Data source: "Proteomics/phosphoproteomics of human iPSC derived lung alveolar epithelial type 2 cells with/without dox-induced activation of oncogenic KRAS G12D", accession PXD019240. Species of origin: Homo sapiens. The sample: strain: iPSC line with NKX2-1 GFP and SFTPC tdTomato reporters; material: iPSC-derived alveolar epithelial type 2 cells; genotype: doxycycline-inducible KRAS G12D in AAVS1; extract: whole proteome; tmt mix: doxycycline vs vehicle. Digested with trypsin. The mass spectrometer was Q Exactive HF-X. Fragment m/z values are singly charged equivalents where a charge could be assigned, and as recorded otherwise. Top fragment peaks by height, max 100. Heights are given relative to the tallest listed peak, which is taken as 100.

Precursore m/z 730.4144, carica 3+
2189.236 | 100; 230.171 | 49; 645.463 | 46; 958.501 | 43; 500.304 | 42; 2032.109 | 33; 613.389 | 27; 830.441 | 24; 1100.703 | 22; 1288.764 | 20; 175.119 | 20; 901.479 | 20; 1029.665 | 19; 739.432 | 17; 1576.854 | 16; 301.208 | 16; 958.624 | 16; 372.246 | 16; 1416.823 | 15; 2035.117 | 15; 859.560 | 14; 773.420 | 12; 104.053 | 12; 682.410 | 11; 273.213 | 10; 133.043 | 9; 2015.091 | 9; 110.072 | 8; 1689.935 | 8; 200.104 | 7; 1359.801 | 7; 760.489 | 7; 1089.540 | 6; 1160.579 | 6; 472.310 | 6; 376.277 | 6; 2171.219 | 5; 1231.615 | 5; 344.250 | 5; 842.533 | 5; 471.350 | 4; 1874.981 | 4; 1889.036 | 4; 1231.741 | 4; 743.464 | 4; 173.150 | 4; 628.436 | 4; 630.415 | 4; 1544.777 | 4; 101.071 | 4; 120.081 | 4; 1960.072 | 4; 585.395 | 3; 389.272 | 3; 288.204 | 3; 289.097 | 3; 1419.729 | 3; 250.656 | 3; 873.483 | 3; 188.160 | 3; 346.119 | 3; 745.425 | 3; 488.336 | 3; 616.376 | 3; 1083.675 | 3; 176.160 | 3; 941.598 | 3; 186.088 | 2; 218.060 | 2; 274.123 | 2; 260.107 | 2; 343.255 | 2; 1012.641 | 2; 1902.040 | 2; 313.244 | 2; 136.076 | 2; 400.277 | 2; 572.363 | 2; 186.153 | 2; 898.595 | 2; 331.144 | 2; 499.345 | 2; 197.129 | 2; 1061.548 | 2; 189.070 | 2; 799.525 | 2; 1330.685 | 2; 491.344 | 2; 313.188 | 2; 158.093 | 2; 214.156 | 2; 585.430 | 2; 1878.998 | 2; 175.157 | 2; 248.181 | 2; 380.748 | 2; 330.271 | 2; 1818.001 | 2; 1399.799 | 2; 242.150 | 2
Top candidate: [+229.1629]-AAQLC[+57.0215]GAGMAAVVDK[+229.1629]IR
Probability: 0.99
Other contenders: none
Chemical formula: C88[13C]8H167N25[15N]2O26S2; Cleavages seen: 16 of 16; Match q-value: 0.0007; From protein: Hexokinase-1 (HK1, P19367); Position in protein: 830-846; Species: Homo sapiens; Stretches of unproven order: none
Interpreted peaks:
  101.071 imm(Q)
  104.053 imm(M)
  133.043 imm(C(cam))
  158.093 y1-NH3
  175.119 y1
  186.088 GAG internal
  189.070 GM internal
  200.104 AQ internal
  214.156 QL-CO internal
  218.060 C[+57.0215]G internal
  230.171 intact tag
  242.150 QL internal
  260.107 AGM internal
  273.213 a1
  274.123 LC[+57.0215] internal
  288.204 y2
  289.097 C[+57.0215]GA internal
  301.208 b1
  313.188 AQL internal
  331.144 LC[+57.0215]G internal
  344.250 a2
  346.119 C[+57.0215]GAG internal
  372.246 b2
  380.748 y4^2
  471.350 K[+229.1629]I internal
  472.310 a3
  500.304 b3
  572.363 VDK[+229.1629] internal
  585.395 a4
  613.389 b4
  616.376 y9^2
  628.436 y3-NH3
  645.463 y3
  743.464 y4-NH3
  745.425 a5
  760.489 y4
  773.420 b5
  830.441 b6
  842.533 y5-NH3
  859.560 y5
  873.483 a7
  901.479 b7
  941.598 y6-NH3
  958.501 b8
  958.624 y6
  1012.641 y7-NH3
  1029.665 y7
  1061.548 a9
  1083.675 y8-NH3
  1089.540 b9
  1100.703 y8
  1160.579 b10
  1231.615 b11
  1231.741 y9
  1288.764 y10
  1330.685 b12
  1359.801 y11
  1399.799 y12-NH3
  1416.823 y12
  1544.777 b14
  1576.854 y13
  1689.935 y14
  1818.001 y15
  1889.036 y16
  1902.040 b15
  2189.236 precursor